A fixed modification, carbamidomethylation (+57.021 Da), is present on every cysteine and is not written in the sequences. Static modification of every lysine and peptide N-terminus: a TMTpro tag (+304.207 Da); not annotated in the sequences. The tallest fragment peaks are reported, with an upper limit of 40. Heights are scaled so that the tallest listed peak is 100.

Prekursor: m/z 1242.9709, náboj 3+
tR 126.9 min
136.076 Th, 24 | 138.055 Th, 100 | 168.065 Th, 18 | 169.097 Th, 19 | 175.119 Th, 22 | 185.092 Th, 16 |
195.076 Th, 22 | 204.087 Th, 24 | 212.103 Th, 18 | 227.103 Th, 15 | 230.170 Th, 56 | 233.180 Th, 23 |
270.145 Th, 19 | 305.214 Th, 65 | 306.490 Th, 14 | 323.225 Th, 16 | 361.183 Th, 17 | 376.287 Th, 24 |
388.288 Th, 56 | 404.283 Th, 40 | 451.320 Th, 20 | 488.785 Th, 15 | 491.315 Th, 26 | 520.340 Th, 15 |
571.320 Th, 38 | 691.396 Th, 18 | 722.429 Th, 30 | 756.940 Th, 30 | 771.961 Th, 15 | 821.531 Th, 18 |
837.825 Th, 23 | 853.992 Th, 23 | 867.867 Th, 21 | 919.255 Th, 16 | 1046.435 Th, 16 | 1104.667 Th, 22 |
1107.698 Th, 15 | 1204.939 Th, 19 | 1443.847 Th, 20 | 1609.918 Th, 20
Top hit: VSPSKS[Phospho]PSLSPS[Phospho]PPS[Phospho]PLEKTPLGER (0.35); or VSPSKS[Phospho]PSLS[Phospho]PSPPS[Phospho]PLEKTPLGER (0.15); or VSPSKSPSLS[Phospho]PS[Phospho]PPS[Phospho]PLEKTPLGER (0.10); or VSPSKS[Phospho]PS[Phospho]LSPSPPS[Phospho]PLEKTPLGER (0.10)
Ion assignments for the leading candidate: y(1) at 175.119 | intact tag at 305.214 | y(3) at 361.183 | a(1) at 376.287 | b(1) at 404.283 | b(2) at 491.315 | y(5) at 571.320 | y(10)++ at 722.429 | y(11)-H3PO4++ at 756.940 | y(13)-H3PO4++ at 853.992 | y(7) at 1104.667 | b(5) at 1107.698 | y(10) at 1443.847 | y(12)-H3PO4 at 1609.918

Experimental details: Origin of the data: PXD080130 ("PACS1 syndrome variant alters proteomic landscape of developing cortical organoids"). The analysed material came from Homo sapiens. Sample details: material: cortical organoids. Cleavage enzyme: trypsin. Mass spectrometer Orbitrap Fusion Lumos, fragmentation HCD.